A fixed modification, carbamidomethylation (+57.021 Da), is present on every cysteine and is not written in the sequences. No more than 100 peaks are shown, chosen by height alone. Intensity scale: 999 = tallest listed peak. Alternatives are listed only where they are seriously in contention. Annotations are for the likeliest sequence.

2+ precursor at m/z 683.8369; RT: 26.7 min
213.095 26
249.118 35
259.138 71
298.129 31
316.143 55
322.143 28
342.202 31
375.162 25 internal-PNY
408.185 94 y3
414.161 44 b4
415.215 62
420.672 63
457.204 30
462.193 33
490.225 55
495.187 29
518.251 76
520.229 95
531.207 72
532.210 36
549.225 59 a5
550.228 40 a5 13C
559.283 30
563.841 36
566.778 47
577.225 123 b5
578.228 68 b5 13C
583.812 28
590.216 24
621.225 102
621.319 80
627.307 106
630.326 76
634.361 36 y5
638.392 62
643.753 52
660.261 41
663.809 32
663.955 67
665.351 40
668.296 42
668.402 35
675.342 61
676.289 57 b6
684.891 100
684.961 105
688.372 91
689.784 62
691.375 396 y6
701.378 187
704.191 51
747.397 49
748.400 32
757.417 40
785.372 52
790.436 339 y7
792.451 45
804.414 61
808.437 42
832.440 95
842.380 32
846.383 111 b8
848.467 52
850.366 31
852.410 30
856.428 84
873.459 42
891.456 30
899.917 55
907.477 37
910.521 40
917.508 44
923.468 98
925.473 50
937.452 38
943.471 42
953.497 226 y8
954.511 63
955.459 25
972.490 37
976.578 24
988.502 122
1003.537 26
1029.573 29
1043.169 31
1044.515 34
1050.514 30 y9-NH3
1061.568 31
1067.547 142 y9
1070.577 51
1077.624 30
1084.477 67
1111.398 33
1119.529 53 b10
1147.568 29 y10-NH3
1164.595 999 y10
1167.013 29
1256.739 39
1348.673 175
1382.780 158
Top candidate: SDPNYVGIICTK
Probability correct: 99%
Modified residues: only the fixed ones; Molecular formula: C59H95N15O20S; Error: -0.4 ppm; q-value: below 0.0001; Measured neutral mass: 1365.659 Da; Stretches of unproven order: S1-D2, T11-K12

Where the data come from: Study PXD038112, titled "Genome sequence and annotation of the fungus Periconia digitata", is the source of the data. The sample was prepared from Periconia digitata. Sample details: strain: Y3 (CNCM I-4278); material: mycelium. Digestion protease: trypsin. Acquired on timsTOF Pro.